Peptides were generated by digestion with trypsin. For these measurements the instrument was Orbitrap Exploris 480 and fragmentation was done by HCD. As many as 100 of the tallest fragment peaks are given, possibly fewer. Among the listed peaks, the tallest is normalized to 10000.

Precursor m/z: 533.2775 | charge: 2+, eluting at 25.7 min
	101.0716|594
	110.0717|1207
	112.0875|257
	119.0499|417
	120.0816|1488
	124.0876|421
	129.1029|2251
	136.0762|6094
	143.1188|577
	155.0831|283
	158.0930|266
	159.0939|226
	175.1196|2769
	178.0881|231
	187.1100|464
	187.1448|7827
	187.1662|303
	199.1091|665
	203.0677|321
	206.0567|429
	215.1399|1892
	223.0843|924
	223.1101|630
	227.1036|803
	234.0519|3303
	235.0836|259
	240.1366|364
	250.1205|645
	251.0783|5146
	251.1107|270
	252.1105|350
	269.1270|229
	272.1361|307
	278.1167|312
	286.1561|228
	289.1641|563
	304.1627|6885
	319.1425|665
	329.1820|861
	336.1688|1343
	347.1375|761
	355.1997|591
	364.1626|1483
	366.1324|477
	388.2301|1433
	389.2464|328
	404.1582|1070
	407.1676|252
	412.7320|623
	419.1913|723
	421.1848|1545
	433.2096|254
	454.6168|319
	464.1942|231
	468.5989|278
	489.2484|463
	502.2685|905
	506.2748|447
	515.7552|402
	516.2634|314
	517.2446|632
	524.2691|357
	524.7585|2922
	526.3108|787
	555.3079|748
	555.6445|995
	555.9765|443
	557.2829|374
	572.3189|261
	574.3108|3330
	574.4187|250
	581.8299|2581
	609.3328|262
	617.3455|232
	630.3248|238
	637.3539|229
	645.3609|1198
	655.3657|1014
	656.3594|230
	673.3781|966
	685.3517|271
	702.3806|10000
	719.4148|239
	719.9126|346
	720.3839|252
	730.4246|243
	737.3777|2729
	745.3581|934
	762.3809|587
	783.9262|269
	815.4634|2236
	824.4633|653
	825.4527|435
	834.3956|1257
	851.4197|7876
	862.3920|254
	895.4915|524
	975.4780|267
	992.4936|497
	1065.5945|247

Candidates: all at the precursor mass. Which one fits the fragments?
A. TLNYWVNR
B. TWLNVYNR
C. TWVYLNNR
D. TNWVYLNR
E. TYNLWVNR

A (TLNYWVNR).

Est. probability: 99%
Ions assigned:
112.0875,Imm-R-NH3
136.0762,Imm-Y
158.0930,y(1)-NH3+
159.0939,Imm-W
175.1196,y(1)+
187.1448,a(2)+
215.1399,b(2)+
272.1361,y(2)-NH3+
289.1641,y(2)+
329.1820,b(3)+
388.2301,y(3)+
464.1942,internal-NYW
524.2691,precursor-H2O++
524.7585,precursor-NH3++
557.2829,y(4)-NH3+
574.3108,y(4)+
737.3777,y(5)+
834.3956,y(6)-NH3+
851.4197,y(6)+